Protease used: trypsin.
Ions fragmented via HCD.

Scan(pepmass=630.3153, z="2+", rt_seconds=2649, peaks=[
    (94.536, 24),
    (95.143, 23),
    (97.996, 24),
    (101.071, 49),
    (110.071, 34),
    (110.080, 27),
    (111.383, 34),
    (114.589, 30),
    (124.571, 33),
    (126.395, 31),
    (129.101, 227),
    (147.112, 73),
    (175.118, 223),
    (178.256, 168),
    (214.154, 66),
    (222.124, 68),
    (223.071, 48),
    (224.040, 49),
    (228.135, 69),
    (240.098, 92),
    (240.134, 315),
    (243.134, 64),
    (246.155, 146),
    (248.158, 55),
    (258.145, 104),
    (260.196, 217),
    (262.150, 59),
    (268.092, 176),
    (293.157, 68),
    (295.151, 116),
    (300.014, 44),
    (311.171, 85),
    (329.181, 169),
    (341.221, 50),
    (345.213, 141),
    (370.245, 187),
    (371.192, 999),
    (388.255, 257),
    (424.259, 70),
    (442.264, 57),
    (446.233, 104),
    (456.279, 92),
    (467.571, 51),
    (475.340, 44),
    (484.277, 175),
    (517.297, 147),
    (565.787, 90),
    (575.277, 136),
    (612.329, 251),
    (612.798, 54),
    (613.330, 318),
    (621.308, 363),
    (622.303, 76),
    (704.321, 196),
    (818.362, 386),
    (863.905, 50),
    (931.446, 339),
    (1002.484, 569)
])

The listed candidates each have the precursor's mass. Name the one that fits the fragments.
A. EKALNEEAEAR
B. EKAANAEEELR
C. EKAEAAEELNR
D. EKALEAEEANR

Best fit: A

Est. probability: 99%
Peak annotations:
175.118 → y1
228.135 → int. LN
240.134 → b2-H2O
246.155 → y2
258.145 → b2
311.171 → b3-H2O
329.181 → b3
424.259 → b4-H2O
442.264 → b4
446.233 → y4
565.787 → y10^2
575.277 → y5
621.308 → p-H2O^2
704.321 → y6
818.362 → y7
931.446 → y8
1002.484 → y9